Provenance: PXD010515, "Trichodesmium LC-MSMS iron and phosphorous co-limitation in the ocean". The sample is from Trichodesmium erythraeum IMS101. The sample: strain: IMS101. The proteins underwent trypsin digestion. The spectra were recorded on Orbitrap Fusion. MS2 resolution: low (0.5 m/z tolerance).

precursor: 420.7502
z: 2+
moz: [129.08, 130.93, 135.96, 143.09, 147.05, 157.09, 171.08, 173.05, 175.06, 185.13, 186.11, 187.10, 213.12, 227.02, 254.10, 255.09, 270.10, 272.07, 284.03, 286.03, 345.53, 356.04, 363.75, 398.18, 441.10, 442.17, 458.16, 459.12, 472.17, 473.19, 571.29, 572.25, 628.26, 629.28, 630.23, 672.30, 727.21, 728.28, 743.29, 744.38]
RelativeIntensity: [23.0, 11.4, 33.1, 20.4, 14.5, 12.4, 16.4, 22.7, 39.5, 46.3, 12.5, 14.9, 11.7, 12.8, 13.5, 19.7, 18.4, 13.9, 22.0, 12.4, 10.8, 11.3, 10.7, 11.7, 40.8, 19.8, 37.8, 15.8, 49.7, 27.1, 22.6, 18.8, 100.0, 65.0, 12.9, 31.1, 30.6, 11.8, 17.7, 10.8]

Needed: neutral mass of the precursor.
839.486 Da, where the mass equals 2 times (m/z − 1.00728).

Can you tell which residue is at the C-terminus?
It is arginine (R).

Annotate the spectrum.
y1 175.06; y4 458.16; y5 571.29; y6 628.26; y7 727.21; b2 213.12; b3 270.10; y1-H2O 157.09; y4-NH3 441.10; a2 185.13; y5(2+) or y2-H2O 286.03; y4 isotope 459.12; y7 isotope 728.28

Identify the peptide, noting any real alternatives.
IVGLPGER
P(correct): 0.99

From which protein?
Signal peptidase I (Tery_2178, Q113B5), residues 99 to 106.

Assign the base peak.
m/z: 628.26 | Ion: y6 | Description: the last 6 residues (GLPGER), charge 1+